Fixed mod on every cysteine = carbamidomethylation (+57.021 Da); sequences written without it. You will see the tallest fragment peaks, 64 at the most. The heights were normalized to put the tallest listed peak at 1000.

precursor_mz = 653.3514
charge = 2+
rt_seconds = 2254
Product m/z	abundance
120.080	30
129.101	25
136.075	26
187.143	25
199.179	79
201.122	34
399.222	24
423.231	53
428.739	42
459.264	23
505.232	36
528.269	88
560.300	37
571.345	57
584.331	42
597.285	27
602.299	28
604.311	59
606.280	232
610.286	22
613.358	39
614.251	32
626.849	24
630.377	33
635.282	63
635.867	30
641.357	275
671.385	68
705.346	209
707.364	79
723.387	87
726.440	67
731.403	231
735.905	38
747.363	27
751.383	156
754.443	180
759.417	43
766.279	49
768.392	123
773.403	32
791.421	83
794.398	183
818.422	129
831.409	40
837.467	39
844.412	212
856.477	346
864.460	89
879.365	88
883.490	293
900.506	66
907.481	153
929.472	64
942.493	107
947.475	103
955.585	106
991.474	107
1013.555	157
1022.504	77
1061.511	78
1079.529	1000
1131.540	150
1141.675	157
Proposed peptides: {"LLGDLSFNAVEK": "99%"}
Molecular formula: C59H96N14O19 | Theoretical neutral mass: 1304.6976 Da | Bonds covered: 6 of 11 | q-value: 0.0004 | Stretches of unproven order: N8-K12
Ions assigned: 560.300 (y5) | 707.364 (y6) | 794.398 (y7) | 907.481 (y8) | 1022.504 (y9) | 1079.529 (y10) | 399.222 (b4) | 129.101 (y1-18) | 1061.511 (y10-18) | 199.179 (a2) | 120.080 (imm F)
Apparently also in the isolation window: KLQDVFPNASPEAADLLK [z=3] - 630.377 (y6) | 731.403 (b6) | 759.417 (y7) | 942.493 (b8)

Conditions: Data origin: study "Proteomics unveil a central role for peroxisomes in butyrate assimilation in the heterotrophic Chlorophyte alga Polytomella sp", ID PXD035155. The material is from Polytomella sp. SAG 198.80. The study asks which metabolic pathways let the non-photosynthetic green alga Polytomella sp. assimilate butyrate, a volatile fatty acid found in dark fermentation effluents. Cells were grown on acetate or butyrate at 1 gC/L, sampled in exponential phase and compared by label-free quantitative proteomics, with three biological replicates per carbon source. Sample conditions: strain: SAG 198.80; material: cells; medium: HAP medium with acetate (1 gC/L); time: exponential growth phase. Digestion was done with trypsin. The spectra were recorded on Q Exactive HF.